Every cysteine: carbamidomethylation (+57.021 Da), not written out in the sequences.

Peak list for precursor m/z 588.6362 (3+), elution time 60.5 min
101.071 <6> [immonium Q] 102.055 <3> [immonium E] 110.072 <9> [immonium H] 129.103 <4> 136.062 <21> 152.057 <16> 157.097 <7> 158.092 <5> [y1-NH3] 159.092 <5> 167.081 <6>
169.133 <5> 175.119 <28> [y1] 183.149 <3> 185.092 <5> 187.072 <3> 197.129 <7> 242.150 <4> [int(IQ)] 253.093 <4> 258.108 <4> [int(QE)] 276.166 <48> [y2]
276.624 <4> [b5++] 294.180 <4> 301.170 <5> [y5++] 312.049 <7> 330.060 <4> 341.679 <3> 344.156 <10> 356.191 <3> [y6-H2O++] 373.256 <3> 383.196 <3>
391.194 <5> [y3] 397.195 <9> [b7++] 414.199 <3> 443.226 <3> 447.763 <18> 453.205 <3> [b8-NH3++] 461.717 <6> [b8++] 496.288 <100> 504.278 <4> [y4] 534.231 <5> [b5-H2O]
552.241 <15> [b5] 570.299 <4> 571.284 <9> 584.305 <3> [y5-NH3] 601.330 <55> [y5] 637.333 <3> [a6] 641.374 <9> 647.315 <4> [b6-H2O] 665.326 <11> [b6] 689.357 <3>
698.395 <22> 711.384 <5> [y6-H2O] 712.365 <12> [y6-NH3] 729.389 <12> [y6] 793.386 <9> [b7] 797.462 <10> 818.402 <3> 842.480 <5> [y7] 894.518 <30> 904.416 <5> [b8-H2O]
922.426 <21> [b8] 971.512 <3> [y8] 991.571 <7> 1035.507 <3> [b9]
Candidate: PTHTDIQEIQPIDTR [secure, 99%]
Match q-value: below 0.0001

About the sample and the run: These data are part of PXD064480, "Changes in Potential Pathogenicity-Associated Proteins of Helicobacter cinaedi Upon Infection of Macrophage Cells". The sample analysed here came from Helicobacter cinaedi CCUG 18818 = ATCC BAA-847. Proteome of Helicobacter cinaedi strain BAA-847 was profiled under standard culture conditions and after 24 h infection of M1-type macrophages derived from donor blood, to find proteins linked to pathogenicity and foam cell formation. Peptides were generated by digestion with trypsin. The data come from Q Exactive HF.